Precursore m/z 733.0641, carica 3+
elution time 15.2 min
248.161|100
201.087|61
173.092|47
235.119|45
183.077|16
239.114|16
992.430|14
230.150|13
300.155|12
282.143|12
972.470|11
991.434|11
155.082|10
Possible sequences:
  EAVAEGKRPASGRPELMGITK: 60%
Observed mass: 2196.170 Da
Peak labels: 248.161 y2, 201.087 b2, 173.092 a2, 183.077 b2-H2O, 230.150 y2-H2O, 300.155 b3, 282.143 b3-H2O

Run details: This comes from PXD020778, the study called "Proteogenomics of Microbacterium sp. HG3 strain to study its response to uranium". Organism of origin: Microbacterium sp. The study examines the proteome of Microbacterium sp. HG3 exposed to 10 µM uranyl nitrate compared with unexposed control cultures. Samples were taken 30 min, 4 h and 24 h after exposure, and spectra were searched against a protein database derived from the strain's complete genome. The sample: strain: HG3. Proteins were digested with trypsin. Tandem mass spectra were obtained on Q Exactive HF.